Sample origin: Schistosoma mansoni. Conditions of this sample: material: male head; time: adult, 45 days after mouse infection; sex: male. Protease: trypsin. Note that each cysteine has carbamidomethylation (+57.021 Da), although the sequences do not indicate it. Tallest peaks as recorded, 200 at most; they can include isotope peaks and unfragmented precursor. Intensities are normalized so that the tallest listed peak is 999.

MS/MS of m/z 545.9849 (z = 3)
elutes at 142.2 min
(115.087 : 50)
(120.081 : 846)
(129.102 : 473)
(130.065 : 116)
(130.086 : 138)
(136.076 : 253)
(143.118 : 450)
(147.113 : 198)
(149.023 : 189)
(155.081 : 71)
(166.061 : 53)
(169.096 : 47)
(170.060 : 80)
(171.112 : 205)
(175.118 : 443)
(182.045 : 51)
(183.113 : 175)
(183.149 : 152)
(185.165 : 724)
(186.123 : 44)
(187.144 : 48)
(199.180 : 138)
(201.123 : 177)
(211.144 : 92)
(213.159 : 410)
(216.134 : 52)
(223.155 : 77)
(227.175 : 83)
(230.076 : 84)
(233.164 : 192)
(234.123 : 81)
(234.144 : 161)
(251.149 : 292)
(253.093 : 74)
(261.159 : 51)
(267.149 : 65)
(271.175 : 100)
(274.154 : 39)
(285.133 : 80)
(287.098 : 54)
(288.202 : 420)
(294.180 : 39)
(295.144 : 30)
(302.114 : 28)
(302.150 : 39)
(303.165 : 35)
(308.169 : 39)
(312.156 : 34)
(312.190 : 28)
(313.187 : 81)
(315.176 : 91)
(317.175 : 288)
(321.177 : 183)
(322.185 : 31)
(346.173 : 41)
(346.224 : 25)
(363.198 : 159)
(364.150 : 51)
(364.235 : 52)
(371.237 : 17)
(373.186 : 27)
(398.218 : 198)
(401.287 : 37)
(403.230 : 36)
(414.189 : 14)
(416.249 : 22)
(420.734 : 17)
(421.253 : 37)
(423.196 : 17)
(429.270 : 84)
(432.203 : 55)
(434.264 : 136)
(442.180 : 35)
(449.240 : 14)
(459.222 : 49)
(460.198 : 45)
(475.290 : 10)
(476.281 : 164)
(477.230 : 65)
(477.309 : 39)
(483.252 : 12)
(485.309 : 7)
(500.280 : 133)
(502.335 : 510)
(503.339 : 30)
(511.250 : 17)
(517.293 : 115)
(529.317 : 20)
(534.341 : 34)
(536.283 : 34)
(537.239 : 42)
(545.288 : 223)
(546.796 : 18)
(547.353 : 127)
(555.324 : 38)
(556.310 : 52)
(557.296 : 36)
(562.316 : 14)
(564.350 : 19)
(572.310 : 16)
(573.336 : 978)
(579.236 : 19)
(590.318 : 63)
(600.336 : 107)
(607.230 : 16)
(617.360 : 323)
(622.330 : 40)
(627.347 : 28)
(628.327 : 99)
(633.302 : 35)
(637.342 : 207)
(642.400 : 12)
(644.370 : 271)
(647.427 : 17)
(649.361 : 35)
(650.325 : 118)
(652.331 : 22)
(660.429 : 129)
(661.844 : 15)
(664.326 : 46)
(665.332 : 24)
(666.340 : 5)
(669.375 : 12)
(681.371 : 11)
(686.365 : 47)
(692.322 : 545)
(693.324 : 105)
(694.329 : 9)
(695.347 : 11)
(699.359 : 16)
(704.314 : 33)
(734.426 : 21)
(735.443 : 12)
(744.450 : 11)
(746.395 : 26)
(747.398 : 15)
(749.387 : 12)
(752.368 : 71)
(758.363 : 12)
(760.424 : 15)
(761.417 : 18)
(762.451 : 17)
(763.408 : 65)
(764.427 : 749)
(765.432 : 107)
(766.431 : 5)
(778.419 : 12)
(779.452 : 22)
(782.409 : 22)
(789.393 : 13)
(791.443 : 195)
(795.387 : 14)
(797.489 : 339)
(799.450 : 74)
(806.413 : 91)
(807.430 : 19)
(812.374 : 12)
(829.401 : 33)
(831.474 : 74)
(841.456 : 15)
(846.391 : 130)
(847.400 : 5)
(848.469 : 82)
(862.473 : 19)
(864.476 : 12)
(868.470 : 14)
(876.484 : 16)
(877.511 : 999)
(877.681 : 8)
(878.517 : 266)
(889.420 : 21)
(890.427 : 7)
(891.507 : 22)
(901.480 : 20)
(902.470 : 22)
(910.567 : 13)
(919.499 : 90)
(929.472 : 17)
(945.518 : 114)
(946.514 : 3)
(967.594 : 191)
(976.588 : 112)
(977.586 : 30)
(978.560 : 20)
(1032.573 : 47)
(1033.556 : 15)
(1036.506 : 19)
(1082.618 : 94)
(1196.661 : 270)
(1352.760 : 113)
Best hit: GLIGVNDGLHLILSSK
Match probability: 99%
Formula: C73H126N20O22; Theoretical neutral mass: 1634.9356 Da; Backbone bonds with an ion: 12 of 15; Taxon: Schistosoma mansoni; Precursor neutral mass: 1634.933 Da; Stretches of unproven order: G1-L2, G4-V5
Ion assignments: y(1)-H2O 129.102; a(2) 143.118; y(7) 797.489; y(11) 1196.661; b(2) 171.112; y(1) 147.113; y(9) 967.594; y(3) 321.177; y(2) 234.144; y(1)-NH3 130.086; y(4) 434.264; y(6) 660.429; y(13) 1352.760; y(10) 1082.618; y(11)-NH3(2+) 590.318; y(2)-H2O 216.134; y(3)-H2O 303.165; y(4)-H2O 416.249; b(7)-NH3 652.331; y(8) 910.567; y(9)-H2O(2+) 475.290
Likely co-fragmented peptide: IVIFDTLIR/2 at m/z 545.34, with y(1) 175.118; b(2) 213.159; y(2) 288.202; y(3) 401.287; y(4) 502.335; y(5) 617.360; y(6) 764.427; y(7) 877.511; y(8) 976.588